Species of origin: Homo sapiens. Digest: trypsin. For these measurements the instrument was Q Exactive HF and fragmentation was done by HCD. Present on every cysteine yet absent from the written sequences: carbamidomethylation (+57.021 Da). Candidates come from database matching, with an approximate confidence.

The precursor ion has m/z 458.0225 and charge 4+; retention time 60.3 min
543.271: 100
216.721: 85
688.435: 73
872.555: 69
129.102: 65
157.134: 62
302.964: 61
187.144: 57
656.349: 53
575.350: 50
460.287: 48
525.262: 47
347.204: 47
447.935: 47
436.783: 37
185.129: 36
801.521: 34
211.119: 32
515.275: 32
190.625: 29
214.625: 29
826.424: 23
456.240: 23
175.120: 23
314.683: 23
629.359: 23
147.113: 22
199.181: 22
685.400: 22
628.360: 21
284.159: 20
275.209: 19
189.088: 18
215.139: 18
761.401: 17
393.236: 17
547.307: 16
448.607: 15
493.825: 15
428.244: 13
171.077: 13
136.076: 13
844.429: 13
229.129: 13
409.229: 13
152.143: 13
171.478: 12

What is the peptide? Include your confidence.
ARPMSLSTIAILNSVKK
Confidence: 99%

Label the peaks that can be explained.
543.27 b5; 688.44 y6; 872.56 y8; 129.10 y1-H2O; 656.35 b6; 575.35 y5; 525.26 b5-H2O; 436.78 y8^2; 801.52 y7; 211.12 b2-NH3; 515.28 a5; 826.42 b8-H2O; 456.24 b4; 147.11 y1; 628.36 a6; 275.21 y2; 428.24 a4; 844.43 b8

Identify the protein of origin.
Condensin-2 complex subunit D3 (NCAPD3, P42695), residues 1344 to 1360.

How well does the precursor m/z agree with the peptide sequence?
Calc. m/z 458.0224, error +0.2 ppm.

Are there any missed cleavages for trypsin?
1, namely after K16.

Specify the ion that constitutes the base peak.
m/z 543.271 is due to b5, that is, the first 5 residues (ARPMS), charge 1+.